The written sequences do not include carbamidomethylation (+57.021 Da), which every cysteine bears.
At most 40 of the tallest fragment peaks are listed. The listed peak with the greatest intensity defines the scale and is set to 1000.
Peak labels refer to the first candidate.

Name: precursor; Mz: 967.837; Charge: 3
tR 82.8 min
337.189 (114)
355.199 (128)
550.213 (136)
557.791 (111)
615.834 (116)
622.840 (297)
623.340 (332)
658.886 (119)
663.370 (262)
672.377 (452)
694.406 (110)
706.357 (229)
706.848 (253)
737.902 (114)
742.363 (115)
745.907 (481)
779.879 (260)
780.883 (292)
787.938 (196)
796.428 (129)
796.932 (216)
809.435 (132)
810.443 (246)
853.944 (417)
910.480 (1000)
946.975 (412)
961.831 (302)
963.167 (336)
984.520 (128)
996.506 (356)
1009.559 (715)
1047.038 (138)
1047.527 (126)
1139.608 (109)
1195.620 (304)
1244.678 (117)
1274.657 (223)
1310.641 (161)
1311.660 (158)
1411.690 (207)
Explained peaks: 337.19: b4-H2O; 355.20: b4; 622.84: b12²⁺; 623.34: b12²⁺+i; 663.37: b13-H2O²⁺; 672.38: b13²⁺; 694.41: y6; 706.36: y13²⁺; 745.91: b14²⁺; 779.88: y14²⁺; 796.43: b15²⁺; 796.93: b15²⁺+i; 809.44: y7; 853.94: b16²⁺; 910.48: y8; 946.98: b18²⁺; 961.83: precursor-H2O³⁺; 984.52: b10; 996.51: b19²⁺; 1009.56: y9; 1047.04: b20²⁺; 1195.62: y11; 1244.68: b12; 1310.64: y12; 1411.69: y13
ID: GPSIPGHPLQLFVFTDGEVTDTFSVIK
Confidence: good, 90%
Next best: -
Mods: none | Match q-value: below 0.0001 | Protein match: von Willebrand factor A domain-containing protein 5A (VWA5A, O00534) | Protein positions: 379-405 | Organism: Homo sapiens | Neutral mass: 2900.489 Da | Residues whose order the peaks leave open: G1-I4, P5-Q10, L11-F12, G17-E18, T22-K27

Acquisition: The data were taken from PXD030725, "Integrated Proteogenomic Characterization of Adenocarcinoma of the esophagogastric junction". This one is from Homo sapiens. Sample details: material: esophagogastric junction tissue. Digested with trypsin. Mass spectrometer used: autoflex.